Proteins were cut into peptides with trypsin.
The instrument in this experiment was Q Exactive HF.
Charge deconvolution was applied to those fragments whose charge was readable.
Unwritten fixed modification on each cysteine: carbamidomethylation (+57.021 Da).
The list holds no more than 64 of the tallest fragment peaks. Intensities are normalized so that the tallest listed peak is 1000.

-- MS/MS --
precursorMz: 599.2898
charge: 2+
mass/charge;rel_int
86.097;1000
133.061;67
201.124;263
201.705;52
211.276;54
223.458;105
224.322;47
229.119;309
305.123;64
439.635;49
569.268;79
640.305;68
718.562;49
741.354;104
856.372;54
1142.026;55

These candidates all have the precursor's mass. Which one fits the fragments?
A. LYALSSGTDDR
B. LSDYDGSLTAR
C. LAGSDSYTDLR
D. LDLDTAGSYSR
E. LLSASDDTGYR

D, which is LDLDTAGSYSR.

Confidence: near certain
Ion assignments:
86.10	immonium L/I
201.12	a2
229.12	b2
569.27	y5
640.31	y6
741.35	y7